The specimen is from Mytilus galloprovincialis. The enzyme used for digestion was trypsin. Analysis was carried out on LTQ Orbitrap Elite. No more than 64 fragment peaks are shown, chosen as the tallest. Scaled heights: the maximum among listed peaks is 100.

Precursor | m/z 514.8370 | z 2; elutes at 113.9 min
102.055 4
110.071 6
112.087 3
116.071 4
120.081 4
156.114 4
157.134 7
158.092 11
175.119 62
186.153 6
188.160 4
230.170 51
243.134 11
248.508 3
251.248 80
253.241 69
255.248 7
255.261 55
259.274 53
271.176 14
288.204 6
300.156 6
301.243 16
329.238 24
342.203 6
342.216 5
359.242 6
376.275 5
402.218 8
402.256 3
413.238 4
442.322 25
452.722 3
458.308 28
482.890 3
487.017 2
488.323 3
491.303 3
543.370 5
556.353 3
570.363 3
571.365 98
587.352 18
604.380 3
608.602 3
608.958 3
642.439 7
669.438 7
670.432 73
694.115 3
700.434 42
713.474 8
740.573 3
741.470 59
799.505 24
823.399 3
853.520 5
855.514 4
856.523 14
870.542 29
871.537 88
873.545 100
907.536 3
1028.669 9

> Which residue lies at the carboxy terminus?
Arginine (R)

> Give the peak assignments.
b3 = 571.365, b4 = 670.432, y1 = 175.119, b5 = 741.470, tag ion = 230.170, y6 = 700.434, y4 = 458.308, b2 = 442.322, b1 = 329.238, y5 = 587.352, a1 = 301.243, y2-NH3 = 271.176, int. LE = 243.134, y1-NH3 = 158.092, parent = 1028.669, a5 = 713.474, a4 = 642.439, y2 = 288.204, y3 = 359.242, int. LEV = 342.203, int. EVA = 300.156, a3 = 543.370, y3-NH3 = 342.216, int. LEVA = 413.238, imm(E) = 102.055, imm(R-NH3) = 112.087

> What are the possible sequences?
[+229.1629]-VLEVAIR
Reliability: 0.99

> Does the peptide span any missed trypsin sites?
The peptide contains none.

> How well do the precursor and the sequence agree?
The error is +0.2 ppm relative to the theoretical m/z of 514.8369.

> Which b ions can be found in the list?
b1, b2, b3, b4 and b5.

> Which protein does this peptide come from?
Uncharacterized protein (MGAL_10B005399, A0A8B6FD06), residues 467 to 473.